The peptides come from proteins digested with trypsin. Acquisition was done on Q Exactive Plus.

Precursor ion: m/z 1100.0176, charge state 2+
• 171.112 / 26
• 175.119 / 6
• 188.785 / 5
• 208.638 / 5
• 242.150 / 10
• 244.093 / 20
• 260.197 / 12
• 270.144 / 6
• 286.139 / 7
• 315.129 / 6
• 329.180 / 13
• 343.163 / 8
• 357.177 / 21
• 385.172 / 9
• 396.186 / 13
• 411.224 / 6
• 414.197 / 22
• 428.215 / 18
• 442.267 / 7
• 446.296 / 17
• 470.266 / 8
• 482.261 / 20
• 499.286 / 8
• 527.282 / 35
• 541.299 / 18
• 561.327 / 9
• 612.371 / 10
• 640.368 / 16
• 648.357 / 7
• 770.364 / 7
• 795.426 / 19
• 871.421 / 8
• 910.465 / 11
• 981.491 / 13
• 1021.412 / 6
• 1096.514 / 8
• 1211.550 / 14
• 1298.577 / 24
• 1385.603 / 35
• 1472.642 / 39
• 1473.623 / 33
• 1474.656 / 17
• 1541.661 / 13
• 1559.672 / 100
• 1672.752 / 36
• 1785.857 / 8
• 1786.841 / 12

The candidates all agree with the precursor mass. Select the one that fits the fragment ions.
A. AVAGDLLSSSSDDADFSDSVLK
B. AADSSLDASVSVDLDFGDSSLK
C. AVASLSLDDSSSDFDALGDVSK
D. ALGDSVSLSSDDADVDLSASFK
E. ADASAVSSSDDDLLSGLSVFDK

It's A: AVAGDLLSSSSDDADFSDSVLK. For the b and y ions, the match counts are 20 for A, 3 for B, 4 for C, 3 for D and 0 for E.

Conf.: 99%
Fragment annotation: b2+ 171.112; b3+ 242.150; int(AGD) 244.093; y2+ 260.197; int(GDL) 286.139; int(VAGD) 343.163; int(AGDL) 357.177; b5-H2O+ 396.186; b5+ 414.197; y4+ 446.296; a6+ 499.286; b6+ 527.282; y5+ 561.327; a7+ 612.371; b7+ 640.368; y6+ 648.357; y7+ 795.426; y8+ 910.465; y9+ 981.491; y10+ 1096.514; y11+ 1211.550; y12+ 1298.577; y13+ 1385.603; y14+ 1472.642; y15-H2O+ 1541.661; y15+ 1559.672; y16+ 1672.752; y17+ 1785.857